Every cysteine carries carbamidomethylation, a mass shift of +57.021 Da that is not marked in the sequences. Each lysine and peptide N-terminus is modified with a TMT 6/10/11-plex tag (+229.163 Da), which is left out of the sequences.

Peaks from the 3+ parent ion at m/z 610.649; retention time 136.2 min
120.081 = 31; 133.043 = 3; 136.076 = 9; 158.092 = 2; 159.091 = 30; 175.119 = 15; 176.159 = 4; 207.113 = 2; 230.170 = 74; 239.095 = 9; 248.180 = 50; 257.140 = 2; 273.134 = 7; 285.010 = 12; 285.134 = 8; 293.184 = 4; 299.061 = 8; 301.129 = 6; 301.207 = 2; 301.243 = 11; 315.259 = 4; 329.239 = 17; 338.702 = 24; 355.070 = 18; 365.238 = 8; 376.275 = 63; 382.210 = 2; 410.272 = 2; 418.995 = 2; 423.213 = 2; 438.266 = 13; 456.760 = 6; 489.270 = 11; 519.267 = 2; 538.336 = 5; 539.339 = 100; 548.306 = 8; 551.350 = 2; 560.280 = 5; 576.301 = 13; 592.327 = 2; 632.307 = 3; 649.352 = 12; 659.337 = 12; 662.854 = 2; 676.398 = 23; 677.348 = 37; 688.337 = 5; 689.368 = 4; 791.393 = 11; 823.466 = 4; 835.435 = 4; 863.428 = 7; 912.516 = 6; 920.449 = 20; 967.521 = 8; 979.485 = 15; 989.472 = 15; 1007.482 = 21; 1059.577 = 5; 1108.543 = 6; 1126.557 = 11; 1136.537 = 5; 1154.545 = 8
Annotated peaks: y1 at 376.28; y2 at 539.34; y3 at 676.40; y3^2 at 338.70; y4 at 823.47; y6 at 967.52; b1 at 329.24; b2 at 489.27; b3 at 576.30; b4 at 677.35; b5 at 863.43; b6 at 920.45; b7 at 1007.48; b8 at 1154.55; b4-H2O at 659.34; b7-H2O at 989.47; b8-H2O at 1136.54; a1 at 301.24; a3 at 548.31; a4 at 649.35; a5 at 835.44; a7 at 979.49; a8 at 1126.56; int FH-CO at 257.14; int HY-CO at 273.13; int FH at 285.13; int HY at 301.13; immonium F at 120.08; immonium C(cam) at 133.04; immonium Y at 136.08; immonium W at 159.09; tag ion at 230.17
Suggested sequence: VCSTWGSFHYK
Certainty: 99%
Modifications: only the fixed ones; Theoretical neutral mass: 1828.9336 Da; Matched intensity: 73%; Bonds covered: 10 of 10; Source protein: Mucin-5AC (MUC5AC, P98088); Protein's organism: Homo sapiens; Residues whose order the peaks leave open: none

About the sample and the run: The sample was taken from Homo sapiens. The digestion used trypsin. The instrument was Q Exactive, and the fragmentation method was HCD.